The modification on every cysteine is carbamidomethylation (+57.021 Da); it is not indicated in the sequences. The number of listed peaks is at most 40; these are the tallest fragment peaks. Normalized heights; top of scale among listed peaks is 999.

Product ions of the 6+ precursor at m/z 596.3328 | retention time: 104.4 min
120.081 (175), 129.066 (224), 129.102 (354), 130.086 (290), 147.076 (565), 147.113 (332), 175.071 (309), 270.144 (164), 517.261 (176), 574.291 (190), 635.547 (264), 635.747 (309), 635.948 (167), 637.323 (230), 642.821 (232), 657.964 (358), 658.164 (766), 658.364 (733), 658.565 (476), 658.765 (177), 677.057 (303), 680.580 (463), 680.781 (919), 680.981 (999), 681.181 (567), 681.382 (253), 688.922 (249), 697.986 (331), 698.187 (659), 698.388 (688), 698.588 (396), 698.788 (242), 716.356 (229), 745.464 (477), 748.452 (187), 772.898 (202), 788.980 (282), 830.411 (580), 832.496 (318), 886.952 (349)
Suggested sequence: SSLLAVLGRREVTIPAHIDIFHLTREMPASDK
Conf.: high
PTMs: none
Chemical formula: C158H262N46O46S
Calculated mass: 3571.9297 Da
Error: +6.5 ppm
Explained intensity: 34%
Bond coverage: 11 of 31
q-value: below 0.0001
Protein: ATP-binding cassette sub-family F member 2 (LOC113499837, A0A7E5W7J7)
Measured neutral mass: 3571.953 Da
Fragment annotation:
| m/z | ion |
|---|---|
| 120.081 | imm F |
| 129.102 | y1-H2O |
| 130.086 | y1-NH3 |
| 147.076 | a2 |
| 147.113 | y1 |
| 175.071 | b2 |
| 270.144 | b3-H2O |
| 517.261 | y5 |
| 574.291 | y10^2 |
| 637.323 | y16^3 |
| 642.821 | y11^2 |
| 677.057 | b19^3 |
| 716.356 | y12^2 |
| 748.452 | b14^2 |
| 772.898 | y13^2 |
| 830.411 | y14^2 |
| 832.496 | b16^2 |
| 886.952 | y15^2 |

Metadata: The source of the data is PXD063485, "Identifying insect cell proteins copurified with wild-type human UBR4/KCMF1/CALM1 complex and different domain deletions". The biological material was derived from Trichoplusia ni. Digested with trypsin. Acquisition: HCD on Orbitrap Exploris 480.